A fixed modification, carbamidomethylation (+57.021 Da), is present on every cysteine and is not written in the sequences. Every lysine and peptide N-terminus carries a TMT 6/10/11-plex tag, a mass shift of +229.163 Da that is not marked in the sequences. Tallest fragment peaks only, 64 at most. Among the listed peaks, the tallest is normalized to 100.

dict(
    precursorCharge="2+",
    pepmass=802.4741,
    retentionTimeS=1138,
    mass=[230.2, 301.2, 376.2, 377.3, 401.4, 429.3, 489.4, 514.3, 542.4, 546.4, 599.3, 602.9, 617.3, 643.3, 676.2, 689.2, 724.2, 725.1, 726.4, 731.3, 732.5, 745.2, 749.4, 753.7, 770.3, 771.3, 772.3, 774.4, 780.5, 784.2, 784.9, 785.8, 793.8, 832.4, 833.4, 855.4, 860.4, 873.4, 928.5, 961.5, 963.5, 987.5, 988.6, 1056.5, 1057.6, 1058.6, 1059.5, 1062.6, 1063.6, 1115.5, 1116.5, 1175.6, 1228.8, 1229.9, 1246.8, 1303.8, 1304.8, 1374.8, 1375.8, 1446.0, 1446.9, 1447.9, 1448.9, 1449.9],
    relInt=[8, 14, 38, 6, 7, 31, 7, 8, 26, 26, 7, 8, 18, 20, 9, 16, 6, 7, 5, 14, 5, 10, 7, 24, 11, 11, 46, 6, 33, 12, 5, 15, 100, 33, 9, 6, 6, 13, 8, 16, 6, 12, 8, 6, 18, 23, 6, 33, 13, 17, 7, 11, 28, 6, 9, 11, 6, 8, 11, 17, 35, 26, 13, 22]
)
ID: AQLTETNAGIK - almost certain
Mods: only the fixed ones
Precursor error: -0.6 ppm
Backbone bonds with an ion: 10 of 10
Protein match: Phospholipid-transporting ATPase IF (ATP11B, Q9Y2G3)
Peak assignments: 301.2 b1, 376.2 y1, 377.3 y1 isotope, 429.3 b2, 489.4 y2, 514.3 a3, 542.4 b3, 546.4 y3, 599.3 y4-H2O, 617.3 y4, 643.3 b4, 731.3 y5, 732.5 y5 isotope, 772.3 b5, 793.8 p-H2O 2+, 832.4 y6, 833.4 y6 isotope, 855.4 b6-H2O, 873.4 b6, 961.5 y7, 987.5 b7, 988.6 b7 isotope, 1058.6 b8, 1059.5 b8 isotope, 1062.6 y8, 1063.6 y8 isotope, 1115.5 b9, 1116.5 b9 isotope, 1175.6 y9, 1303.8 y10, 1304.8 y10 isotope

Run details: This sample is of Homo sapiens origin. Sample conditions: material: cells (streptavidin-enriched proximity-labeled proteins); genotype: doxycycline-inducible AT1R-APEX overexpression; extract: biotin-streptavidin enrichment; method: TMT multiplexed labeling, Orbitrap. Digested with trypsin. Method used for fragmentation: CID. Fragment m/z values are accurate only to about 0.5.